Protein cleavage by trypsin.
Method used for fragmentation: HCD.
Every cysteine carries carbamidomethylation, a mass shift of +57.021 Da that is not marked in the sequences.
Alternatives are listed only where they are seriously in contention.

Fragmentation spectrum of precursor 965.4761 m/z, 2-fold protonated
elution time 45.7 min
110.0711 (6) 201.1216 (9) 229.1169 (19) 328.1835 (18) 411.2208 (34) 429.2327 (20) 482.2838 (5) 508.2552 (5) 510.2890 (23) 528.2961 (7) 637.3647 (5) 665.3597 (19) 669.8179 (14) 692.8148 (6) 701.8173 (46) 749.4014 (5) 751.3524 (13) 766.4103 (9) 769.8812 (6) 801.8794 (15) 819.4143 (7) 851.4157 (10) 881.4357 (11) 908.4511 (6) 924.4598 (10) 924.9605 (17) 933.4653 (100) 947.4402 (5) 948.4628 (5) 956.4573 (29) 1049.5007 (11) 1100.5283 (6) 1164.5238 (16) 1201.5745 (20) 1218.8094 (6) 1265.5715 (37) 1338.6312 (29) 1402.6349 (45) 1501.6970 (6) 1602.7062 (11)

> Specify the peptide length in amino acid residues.
17 residues in total.

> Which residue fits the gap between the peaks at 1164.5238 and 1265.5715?
Here the gap is 101.0477, a match for threonine (T) with its residue mass of 101.0477.

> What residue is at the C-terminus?
Arginine, written R.

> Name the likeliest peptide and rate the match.
DLVTVHTDGNEQLSVM[+15.9949]R (90%)

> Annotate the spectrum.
{"p-CH4SO++": 933.4653, "y12++": 701.8173, "y12": 1402.6349, "y11": 1265.5715, "b4-H2O": 411.2208, "y12-CH4SO": 1338.6312, "p-H2O++": 956.4573, "b5-H2O": 510.2890, "y11-CH4SO": 1201.5745, "b4": 429.2327, "b2": 229.1169, "b6": 665.3597, "b3": 328.1835, "y10": 1164.5238, "y14++": 801.8794, "y12-CH4SO++": 669.8179, "y13++": 751.3524, "y9": 1049.5007, "b8": 881.4357, "y15++": 851.4157, "a2": 201.1216, "b7": 766.4103, "b5": 528.2961, "y15-CH4SO++": 819.4143, "y13": 1501.6970, "immonium H": 110.0711, "y14-CH4SO++": 769.8812, "y12-H2O++": 692.8148, "y10-CH4SO": 1100.5283, "a6": 637.3647, "y4": 508.2552, "y6": 749.4014}

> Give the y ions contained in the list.
y4, y6, y9, y10, y11, y12, y13, y14 and y15.

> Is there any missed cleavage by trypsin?
Missed sites: 0.

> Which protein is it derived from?
Echinoderm microtubule-associated protein-like 1 (EML1, O00423), residues 617 to 633.